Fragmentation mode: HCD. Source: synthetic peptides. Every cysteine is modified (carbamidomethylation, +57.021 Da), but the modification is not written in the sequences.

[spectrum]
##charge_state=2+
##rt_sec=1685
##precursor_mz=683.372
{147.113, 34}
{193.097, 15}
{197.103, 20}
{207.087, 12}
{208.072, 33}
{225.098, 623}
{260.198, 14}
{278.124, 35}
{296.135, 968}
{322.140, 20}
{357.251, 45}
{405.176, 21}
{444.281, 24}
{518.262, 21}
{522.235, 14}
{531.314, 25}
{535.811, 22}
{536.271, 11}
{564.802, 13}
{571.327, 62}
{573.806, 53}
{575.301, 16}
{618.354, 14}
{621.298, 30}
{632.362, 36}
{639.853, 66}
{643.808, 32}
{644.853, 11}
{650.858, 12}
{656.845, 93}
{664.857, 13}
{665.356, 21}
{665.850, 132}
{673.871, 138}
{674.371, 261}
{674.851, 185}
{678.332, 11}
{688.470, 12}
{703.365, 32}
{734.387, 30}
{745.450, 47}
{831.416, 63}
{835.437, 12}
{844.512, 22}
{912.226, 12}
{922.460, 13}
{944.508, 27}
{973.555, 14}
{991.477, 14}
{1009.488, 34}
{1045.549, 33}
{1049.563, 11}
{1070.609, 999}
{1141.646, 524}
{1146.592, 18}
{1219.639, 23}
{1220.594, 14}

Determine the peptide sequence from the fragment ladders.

The precursor's neutral mass is 1364.729 Da, given m/z 683.372 and charge 2+.

Start at 19.018 (water plus a proton) and follow the y series from the C-terminus:
y1 147.113: +128.095 = K
y2 260.198: +113.085 = L/I
y3 357.251: +97.053 = P
y4 444.281: +87.030 = S
y5 531.314: +87.033 = S
y6 632.362: +101.048 = T
y7 745.450: +113.088 = L/I
y8 844.512: +99.062 = V
y9 973.555: +129.043 = E
y10 1070.609: +97.054 = P
y11 1141.646: +71.037 = A
Mass difference, last y ion to MH+: 224.09 = a gap that fits H + S (order open)

b ions: N-terminus first, starting mass one proton (1.007):
b2 225.098: +224.091 = a gap that fits H + S (order open)
b3 296.135: +71.037 = A
b5 522.235: +226.100 = a gap that fits E + P (order open)
b6 621.298: +99.063 = V
b7 734.387: +113.089 = L/I
b8 835.437: +101.050 = T
b9 922.460: +87.023 = S
b10 1009.488: +87.028 = S
b12 1219.639: +210.151 = a gap that fits L/I + P (order open)
From the last b ion to the whole peptide (MH+ - H2O): 128.09 = K

So far the sequence reads {224.091}APEVLTSSPLK, with masses in place of the unread parts. L = Leu or Ile.

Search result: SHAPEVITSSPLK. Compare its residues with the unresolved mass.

224.091: SH, 224.091 by calculation
Total: 1364.730 Da calculated, 1364.729 Da from the precursor.

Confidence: very strong, 99%
Annotation: y_1 at 147.113, y_2 at 260.198, y_3 at 357.251, y_4 at 444.281, y_5 at 531.314, y_6 at 632.362, y_7 at 745.450, y_8 at 844.512, y_9 at 973.555, y_10 at 1070.609, y_10^2+ at 535.811, y_11 at 1141.646, y_11^2+ at 571.327, y_12^2+ at 639.853, b_2 at 225.098, b_3 at 296.135, b_5 at 522.235, b_6 at 621.298, b_7 at 734.387, b_8 at 835.437, b_9 at 922.460, b_10 at 1009.488, b_12 at 1219.639, b_2-18 at 207.087, b_3-18 at 278.124, b_10-18 at 991.477, a_2 at 197.103, prec-18^2+ at 674.371, prec-17^2+ at 674.851